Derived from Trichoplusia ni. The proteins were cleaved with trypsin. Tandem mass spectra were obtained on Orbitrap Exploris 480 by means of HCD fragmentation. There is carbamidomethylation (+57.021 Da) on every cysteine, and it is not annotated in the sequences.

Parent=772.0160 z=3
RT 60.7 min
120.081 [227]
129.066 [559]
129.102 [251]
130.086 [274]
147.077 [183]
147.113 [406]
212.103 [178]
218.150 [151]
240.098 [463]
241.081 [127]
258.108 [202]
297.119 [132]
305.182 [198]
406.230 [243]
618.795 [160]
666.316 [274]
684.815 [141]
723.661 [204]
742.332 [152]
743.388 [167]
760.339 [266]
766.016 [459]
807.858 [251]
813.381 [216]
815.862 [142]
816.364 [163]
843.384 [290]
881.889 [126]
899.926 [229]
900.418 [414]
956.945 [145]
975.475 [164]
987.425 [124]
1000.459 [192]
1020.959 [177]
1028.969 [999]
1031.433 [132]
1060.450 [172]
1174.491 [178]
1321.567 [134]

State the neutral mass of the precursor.
It comes to 2313.026 Da, via (m/z − 1.00728) × 3.

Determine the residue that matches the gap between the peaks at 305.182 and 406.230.
A gap of 101.048 fits threonine (T), residue mass 101.048.

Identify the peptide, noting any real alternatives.
  EQGSNLARHFNCSFMETSAK	0.99

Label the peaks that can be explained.
147.113 is y1, 218.150 is y2, 305.182 is y3, 406.230 is y4, 666.316 is y6, 813.381 is y7, 900.418 is y8, 1060.450 is y9, 1174.491 is y10, 1321.567 is y11, 807.858 is y13²⁺, 843.384 is y14²⁺, 899.926 is y15²⁺, 956.945 is y16²⁺, 1000.459 is y17²⁺, 1028.969 is y18²⁺, 258.108 is b2, 129.102 is y1-H2O, 130.086 is y1-NH3, 240.098 is b2-H2O, 241.081 is b2-NH3, 297.119 is b3-H2O, 975.475 is b9-H2O, 618.795 is b11-H2O²⁺, 742.332 is b13-H2O²⁺, 815.862 is b14-H2O²⁺, 816.364 is b14-NH3²⁺, 881.889 is b15-NH3²⁺, 766.016 is precursor-H2O³⁺, 120.081 is immonium F

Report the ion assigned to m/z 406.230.
For m/z 406.230, the assignment is y4: the last 4 residues (TSAK), charge 1+.

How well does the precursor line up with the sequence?
Theory gives m/z 772.0162; the error is then -0.2 ppm.

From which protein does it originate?
small monomeric GTPase (LOC113497012, A0A7E5VVU4), residues 129 to 148.